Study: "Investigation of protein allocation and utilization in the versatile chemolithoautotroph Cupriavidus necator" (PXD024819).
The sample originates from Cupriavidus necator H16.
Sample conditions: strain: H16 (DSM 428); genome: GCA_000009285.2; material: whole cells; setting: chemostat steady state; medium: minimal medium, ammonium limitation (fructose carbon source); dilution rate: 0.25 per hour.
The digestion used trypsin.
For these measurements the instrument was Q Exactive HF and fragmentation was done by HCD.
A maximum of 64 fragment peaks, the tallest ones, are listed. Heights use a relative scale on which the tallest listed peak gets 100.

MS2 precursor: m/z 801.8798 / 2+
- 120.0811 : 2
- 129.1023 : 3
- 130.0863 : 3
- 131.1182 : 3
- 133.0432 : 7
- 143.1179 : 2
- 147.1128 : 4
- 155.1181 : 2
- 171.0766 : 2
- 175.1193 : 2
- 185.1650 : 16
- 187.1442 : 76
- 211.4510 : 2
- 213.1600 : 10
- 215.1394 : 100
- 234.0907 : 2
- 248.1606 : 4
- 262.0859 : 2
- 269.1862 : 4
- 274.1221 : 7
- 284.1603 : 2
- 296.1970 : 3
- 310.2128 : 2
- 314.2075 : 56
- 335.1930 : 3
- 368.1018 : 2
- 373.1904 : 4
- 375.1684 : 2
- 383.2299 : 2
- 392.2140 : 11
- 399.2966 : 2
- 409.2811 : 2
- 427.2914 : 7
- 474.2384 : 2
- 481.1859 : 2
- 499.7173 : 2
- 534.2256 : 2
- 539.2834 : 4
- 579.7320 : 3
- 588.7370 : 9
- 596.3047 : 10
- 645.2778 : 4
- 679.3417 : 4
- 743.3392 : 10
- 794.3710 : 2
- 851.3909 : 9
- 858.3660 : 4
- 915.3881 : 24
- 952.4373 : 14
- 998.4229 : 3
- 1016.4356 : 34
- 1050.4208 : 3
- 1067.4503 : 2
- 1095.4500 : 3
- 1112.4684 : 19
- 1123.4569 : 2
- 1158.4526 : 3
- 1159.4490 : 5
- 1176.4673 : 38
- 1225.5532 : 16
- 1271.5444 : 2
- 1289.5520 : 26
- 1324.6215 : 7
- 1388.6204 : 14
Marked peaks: 120.08 -> imm(F), 129.10 -> y1-H2O, 130.09 -> y1-NH3, 133.04 -> imm(C(cam)), 147.11 -> y1, 185.17 -> int. IV-CO, 187.14 -> a2, 213.16 -> int. IV, 215.14 -> b2, 234.09 -> int. C(+57.02)T-CO, 248.16 -> y2, 262.09 -> int. C(+57.02)T, 274.12 -> int. LC(+57.02), 296.20 -> b3-H2O, 314.21 -> b3, 335.19 -> y3, 373.19 -> int. VLC(+57.02), 375.17 -> int. LC(+57.02)T, 392.21 -> y4, 399.30 -> a4, 409.28 -> b4-H2O, 427.29 -> b4, 474.24 -> int. VLC(+57.02)T, 499.72 -> y10-H2O^2, 539.28 -> y5, 579.73 -> y11-H2O^2, 588.74 -> y11^2, 596.30 -> y6, 645.28 -> y12^2, 679.34 -> y7-CH4SO, 743.34 -> y7, 794.37 -> y8-CH4SO, 851.39 -> y9-CH4SO, 858.37 -> y8, 915.39 -> y9, 952.44 -> y10-CH4SO, 998.42 -> y10-H2O, 1016.44 -> y10, 1112.47 -> y11-CH4SO, 1158.45 -> y11-H2O, 1159.45 -> y11-NH3, 1176.47 -> y11, 1225.55 -> y12-CH4SO, 1271.54 -> y12-H2O, 1289.55 -> y12, 1324.62 -> y13-CH4SO, 1388.62 -> y13
Candidates, best first:
* TIVLC(+57.02)TGDM(+15.99)GFGSTK [99%]
Molecular formula: C67H111N17O24S2; Precursor mass error: +1.3 ppm; Share of listed intensity explained: 94%; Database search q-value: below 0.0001; Protein match: Serine--tRNA ligase (serS, Q0KDK9); Position in protein: 327-341; Organism: Cupriavidus necator; Precursor neutral mass: 1601.745 Da; Order taken from the database: T1-I2